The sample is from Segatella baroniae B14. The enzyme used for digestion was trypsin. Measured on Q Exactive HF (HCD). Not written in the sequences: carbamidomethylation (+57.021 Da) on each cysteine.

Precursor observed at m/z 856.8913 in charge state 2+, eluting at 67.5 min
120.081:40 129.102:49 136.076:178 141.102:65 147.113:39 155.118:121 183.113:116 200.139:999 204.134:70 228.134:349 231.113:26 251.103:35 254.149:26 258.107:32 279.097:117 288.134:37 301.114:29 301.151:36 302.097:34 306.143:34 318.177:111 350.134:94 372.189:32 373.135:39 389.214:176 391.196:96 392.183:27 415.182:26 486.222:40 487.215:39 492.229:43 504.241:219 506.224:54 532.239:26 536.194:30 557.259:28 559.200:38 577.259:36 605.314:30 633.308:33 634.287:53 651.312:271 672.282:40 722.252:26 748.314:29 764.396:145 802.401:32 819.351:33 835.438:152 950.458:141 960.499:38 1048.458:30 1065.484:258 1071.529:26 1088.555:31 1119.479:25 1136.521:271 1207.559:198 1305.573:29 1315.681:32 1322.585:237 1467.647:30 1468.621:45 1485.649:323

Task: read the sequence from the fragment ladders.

The 2+ precursor at m/z 856.8913 corresponds to a neutral mass of 1711.768 Da.

Stepping through the y ions from the C-terminus, beginning from water plus a proton (19.018):
y1 147.113: +128.095 = K
y2 204.134: +57.021 = G
y3 318.177: +114.043 = N
y4 389.214: +71.037 = A
y5 504.241: +115.027 = D
y6 651.312: +147.071 = F
y7 764.396: +113.084 = L/I
y8 835.438: +71.042 = A
y9 950.458: +115.020 = D
y10 1065.484: +115.026 = D
y11 1136.521: +71.037 = A
y12 1207.559: +71.038 = A
y13 1322.585: +115.026 = D
y14 1485.649: +163.064 = Y
Subtracting the last y ion from MH+: 227.13 = a gap that could be A + R, or L/I + N, or Q + V

b ladder (N-terminus first), start = proton (1.007):
b2 228.134: +227.127 = a gap that could be A + R, or L/I + N, or Q + V
b3 391.196: +163.062 = Y
b4 506.224: +115.028 = D
b5 577.259: +71.035 = A

Partial sequence: (227.127 Da)YDAADDALFDANGK. L = Leu or Ile.

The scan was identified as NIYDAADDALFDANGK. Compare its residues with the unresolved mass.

- NI: calculated 227.127, observed 227.127
The peptide's calculated mass is 1711.769 Da.

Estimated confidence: 99%
Ions assigned:
200.139: a2
228.134: b2
1485.649: y14
1136.521: y11
651.312: y6
1065.484: y10
1322.585: y13
504.241: y5
1207.559: y12
136.076: Imm-Y
389.214: y4
835.438: y8
764.396: y7
950.458: y9
279.097: internal-YD
318.177: y3
391.196: b3
350.134: internal-YDA
204.134: y2
506.224: b4
634.287: y6-17
129.102: y1-18
1468.621: y14-17
120.081: Imm-F
373.135: internal-DAAD
147.113: y1
487.215: y5-17
301.151: y3-17
577.259: b5
251.103: internal-YD-28
302.097: internal-ADD
372.189: y4-17
258.107: internal-DAA
1467.647: y14-18
1048.458: y10-17
301.114: internal-DAN
392.183: internal-IYD
415.182: internal-DDAL